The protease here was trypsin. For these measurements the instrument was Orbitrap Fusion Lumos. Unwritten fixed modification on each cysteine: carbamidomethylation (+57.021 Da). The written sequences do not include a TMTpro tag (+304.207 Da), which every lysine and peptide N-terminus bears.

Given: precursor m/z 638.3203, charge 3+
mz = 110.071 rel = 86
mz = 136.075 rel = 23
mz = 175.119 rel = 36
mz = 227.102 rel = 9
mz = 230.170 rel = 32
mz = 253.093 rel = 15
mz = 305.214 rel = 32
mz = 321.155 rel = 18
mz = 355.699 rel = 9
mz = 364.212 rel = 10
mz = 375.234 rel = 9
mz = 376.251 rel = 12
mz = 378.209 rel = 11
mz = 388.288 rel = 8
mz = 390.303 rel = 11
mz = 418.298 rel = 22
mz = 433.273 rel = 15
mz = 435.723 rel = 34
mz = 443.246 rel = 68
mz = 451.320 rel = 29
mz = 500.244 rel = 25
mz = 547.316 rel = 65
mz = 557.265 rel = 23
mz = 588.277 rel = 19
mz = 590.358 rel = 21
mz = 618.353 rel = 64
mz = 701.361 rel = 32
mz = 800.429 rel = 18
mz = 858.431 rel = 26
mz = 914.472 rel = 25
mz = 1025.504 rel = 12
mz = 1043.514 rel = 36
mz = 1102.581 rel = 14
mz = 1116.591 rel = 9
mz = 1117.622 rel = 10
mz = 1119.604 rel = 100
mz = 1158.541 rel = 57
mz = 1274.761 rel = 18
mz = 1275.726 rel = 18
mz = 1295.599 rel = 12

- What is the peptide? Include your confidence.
  #1 AGNAHDENVLSYYR (prob. 0.99)

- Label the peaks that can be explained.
  110.071: H immonium; 136.075: Y immonium; 175.119: y1; 253.093: int HD; 305.214: whole tag; 321.155: y2-NH3; 376.251: b1; 378.209: b5++; 433.273: b2; 435.723: b6++; 500.244: b7++; 547.316: b3; 557.265: b8++; 588.277: y4; 590.358: a4; 618.353: b4; 701.361: y5; 800.429: y6; 914.472: y7; 1025.504: y8-H2O; 1043.514: y8; 1158.541: y9; 1295.599: y10

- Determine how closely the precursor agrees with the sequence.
  With a calculated m/z of 638.3206, the error comes to -0.5 ppm.

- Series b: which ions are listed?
  b1, b2, b3, b4, b5, b6, b7 and b8.

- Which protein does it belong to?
  Inositol 1,4,5-trisphosphate-gated calcium channel ITPR3 (Itpr3, P70227), residues 717 to 730.